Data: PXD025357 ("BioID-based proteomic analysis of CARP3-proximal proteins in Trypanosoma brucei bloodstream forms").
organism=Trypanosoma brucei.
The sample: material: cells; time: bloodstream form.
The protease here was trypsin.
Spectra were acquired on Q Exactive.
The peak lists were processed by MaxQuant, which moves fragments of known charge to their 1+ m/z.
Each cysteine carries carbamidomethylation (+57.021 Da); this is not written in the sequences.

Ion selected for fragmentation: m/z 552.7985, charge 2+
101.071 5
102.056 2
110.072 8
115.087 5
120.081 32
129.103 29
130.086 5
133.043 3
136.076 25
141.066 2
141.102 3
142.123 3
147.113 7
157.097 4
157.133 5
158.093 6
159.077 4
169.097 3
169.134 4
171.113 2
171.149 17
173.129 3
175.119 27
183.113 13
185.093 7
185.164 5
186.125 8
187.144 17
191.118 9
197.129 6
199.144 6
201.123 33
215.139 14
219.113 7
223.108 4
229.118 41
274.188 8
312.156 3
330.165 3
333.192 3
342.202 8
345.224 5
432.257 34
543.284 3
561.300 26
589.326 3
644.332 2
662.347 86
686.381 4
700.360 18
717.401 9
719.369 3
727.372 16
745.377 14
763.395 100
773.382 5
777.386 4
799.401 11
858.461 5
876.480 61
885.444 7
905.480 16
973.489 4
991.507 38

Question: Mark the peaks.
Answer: [(763.395, "y7"), (662.347, "y6"), (876.480, "y8"), (229.118, "b2"), (991.507, "y9"), (432.257, "y4"), (201.123, "a2"), (175.119, "y1"), (561.300, "y5"), (187.144, "internal-LT-CO"), (215.139, "internal-LT"), (745.377, "y7-H2O"), (342.202, "b3"), (158.093, "y1-NH3"), (197.129, "internal-LT-H2O"), (858.461, "y8-H2O"), (345.224, "y3"), (973.489, "y9-H2O"), (330.165, "internal-DLT"), (312.156, "internal-DLT-H2O"), (543.284, "y5-H2O"), (644.332, "y6-H2O"), (171.113, "internal-GL"), (102.056, "immonium E")]

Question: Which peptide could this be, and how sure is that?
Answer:
#1 LDLTTESGLR, confident